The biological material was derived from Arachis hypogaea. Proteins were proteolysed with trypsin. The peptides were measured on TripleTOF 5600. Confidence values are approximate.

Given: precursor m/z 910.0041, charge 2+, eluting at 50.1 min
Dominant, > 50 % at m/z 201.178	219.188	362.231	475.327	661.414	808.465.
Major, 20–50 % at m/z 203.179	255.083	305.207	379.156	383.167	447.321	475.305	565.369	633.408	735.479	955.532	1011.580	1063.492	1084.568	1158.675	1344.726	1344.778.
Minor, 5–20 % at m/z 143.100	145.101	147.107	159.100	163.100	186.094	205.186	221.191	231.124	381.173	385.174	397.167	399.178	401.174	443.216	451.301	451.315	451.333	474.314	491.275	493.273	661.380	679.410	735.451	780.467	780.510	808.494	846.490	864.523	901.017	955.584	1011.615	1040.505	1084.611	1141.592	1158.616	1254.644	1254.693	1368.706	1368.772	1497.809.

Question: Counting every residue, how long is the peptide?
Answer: Peptide length = 10 residues.

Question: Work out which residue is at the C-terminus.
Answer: K = lysine.

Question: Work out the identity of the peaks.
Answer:
451.315	y1 +K[iTRAQ8plex]
565.369	y2 +N
735.479	y4 +GL
864.523	y5 +E
1011.580	y6 +F
1344.726	y8 +WF
362.231	b1 +[iTRAQ8plex]-G
475.327	b2 +I
808.465	b4 +WF
955.532	b5 +F
1084.568	b6 +E
1141.592	b7 +G
1254.693	b8 +L
1368.706	b9 +N
661.414	y3-NH3
846.490	y5-H2O
447.321	a2
633.408	a3
780.467	a4
901.017	parent-H2O 2+

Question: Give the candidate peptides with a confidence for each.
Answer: [iTRAQ8plex]-GIWFFEGLNK[iTRAQ8plex]
Confidence in the match: 99%

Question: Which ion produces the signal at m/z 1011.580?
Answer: The ion y6 gives the peak at m/z 1011.580; it corresponds to the last 6 residues (FEGLNK), charge 1+.

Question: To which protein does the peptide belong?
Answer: Alpha/beta hydrolase fold-3 domain-containing protein (Ahy_A05g025002, A0A445D803), residues 268 to 277.